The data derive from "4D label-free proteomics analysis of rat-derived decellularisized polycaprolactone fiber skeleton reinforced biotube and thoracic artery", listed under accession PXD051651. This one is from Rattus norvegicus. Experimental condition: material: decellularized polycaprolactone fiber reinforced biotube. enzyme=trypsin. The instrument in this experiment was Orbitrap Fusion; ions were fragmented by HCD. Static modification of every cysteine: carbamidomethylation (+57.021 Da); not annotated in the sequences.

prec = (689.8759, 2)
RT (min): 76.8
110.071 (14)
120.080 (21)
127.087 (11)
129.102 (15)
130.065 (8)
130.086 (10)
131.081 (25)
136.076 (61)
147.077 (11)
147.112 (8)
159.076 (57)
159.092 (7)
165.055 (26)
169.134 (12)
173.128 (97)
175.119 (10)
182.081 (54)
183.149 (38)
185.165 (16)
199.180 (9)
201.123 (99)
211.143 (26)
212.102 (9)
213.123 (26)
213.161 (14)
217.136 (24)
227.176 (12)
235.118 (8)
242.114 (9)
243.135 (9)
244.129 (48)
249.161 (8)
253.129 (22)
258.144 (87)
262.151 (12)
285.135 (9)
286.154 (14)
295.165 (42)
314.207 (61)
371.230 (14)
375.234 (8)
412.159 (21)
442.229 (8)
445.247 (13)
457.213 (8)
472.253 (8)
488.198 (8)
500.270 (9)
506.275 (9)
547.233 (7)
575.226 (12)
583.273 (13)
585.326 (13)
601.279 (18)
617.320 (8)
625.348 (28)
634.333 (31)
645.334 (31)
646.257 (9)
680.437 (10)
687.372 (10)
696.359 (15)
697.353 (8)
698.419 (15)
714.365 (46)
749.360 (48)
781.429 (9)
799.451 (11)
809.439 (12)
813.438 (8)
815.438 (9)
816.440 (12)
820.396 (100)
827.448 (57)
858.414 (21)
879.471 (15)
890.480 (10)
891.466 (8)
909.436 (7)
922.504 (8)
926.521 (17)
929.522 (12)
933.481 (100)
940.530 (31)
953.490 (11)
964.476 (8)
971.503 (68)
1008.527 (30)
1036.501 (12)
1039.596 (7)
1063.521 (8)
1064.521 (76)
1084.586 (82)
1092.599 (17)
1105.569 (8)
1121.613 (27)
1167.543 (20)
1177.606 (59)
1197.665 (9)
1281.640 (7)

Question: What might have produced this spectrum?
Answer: SAVLEDDKLLLY, confident

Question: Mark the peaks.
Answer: 258.144 b3+ | 1084.586 b10+ | 971.503 b9+ | 136.076 imm Y | 159.076 b2+ | 182.081 y1+ | 295.165 y2+ | 1008.527 y8+ | 1121.613 y9+ | 131.081 a2+ | 858.414 b8+ | 879.471 y7+ | 371.230 b4+ | 953.490 b9-H2O+ | 1197.665 b11+ | 500.270 b5+ | 488.198 internal-EDDK

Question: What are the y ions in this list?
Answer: y1, y2, y7, y8 and y9.

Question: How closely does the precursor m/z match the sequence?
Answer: That is an error of -1.4 ppm, since the calculated m/z is 689.8769.